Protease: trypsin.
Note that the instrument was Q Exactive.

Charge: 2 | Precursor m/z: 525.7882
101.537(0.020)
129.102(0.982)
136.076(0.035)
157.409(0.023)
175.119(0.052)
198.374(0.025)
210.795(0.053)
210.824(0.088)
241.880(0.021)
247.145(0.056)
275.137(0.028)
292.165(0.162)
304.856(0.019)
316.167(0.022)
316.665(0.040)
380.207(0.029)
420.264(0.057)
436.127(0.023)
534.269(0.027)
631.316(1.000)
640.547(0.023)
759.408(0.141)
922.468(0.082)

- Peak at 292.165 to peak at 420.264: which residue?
  The interval measures 128.099 and matches lysine (K), residue mass 128.095.

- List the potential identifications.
  - KYKPTSNGR, probability 0.99

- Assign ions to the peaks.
  136.076 [Imm-Y], 175.119 [y1], 275.137 [b2-NH3], 292.165 [b2], 316.167 [y6(2+)], 380.207 [y7(2+)], 420.264 [b3], 534.269 [y5], 631.316 [y6], 759.408 [y7], 922.468 [y8]

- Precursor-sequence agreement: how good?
  Theoretical m/z = 525.7882, thus error = +0.1 ppm.

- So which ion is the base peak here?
  m/z 631.316 is assigned as y6, that is, the last 6 residues (PTSNGR), charge 1+.

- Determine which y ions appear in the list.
  y1, y5, y6, y7 and y8.